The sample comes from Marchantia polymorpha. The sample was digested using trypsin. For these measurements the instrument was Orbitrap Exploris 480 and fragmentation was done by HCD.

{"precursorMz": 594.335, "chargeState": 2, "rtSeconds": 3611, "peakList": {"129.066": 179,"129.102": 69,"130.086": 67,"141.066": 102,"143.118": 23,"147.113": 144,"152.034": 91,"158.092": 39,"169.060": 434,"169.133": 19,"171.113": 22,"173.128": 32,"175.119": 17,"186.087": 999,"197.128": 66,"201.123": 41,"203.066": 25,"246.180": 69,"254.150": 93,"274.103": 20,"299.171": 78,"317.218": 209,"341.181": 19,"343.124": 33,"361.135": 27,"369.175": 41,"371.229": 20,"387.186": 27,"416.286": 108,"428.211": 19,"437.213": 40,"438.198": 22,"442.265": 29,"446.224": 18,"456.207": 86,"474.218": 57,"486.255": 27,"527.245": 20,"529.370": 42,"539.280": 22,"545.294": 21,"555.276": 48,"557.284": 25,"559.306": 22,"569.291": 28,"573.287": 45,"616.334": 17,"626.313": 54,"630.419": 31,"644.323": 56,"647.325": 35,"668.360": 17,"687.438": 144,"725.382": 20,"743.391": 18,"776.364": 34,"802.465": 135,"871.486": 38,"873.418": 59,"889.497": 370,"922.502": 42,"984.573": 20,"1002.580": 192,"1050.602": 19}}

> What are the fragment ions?
- 147.113: y1
- 246.180: y2
- 317.218: y3
- 416.286: y4
- 529.370: y5
- 630.419: y6
- 687.438: y7
- 802.465: y8
- 889.497: y9
- 1002.580: y10
- 186.087: b2
- 299.171: b3
- 129.102: y1-H2O
- 130.086: y1-NH3
- 871.486: y9-H2O
- 984.573: y10-H2O
- 169.060: b2-NH3
- 369.175: b4-NH3
- 158.092: a2
- 143.118: internal VA-CO
- 171.113: internal VA
- 173.128: internal LS-CO
- 201.123: internal LS
- 203.066: internal SD
- 274.103: internal DGT
- 361.135: internal SDGT
- 371.229: internal GTLV
- 387.186: internal DGTL

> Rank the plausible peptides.
GQLSDGTLVAVK
Chance of being right: 0.99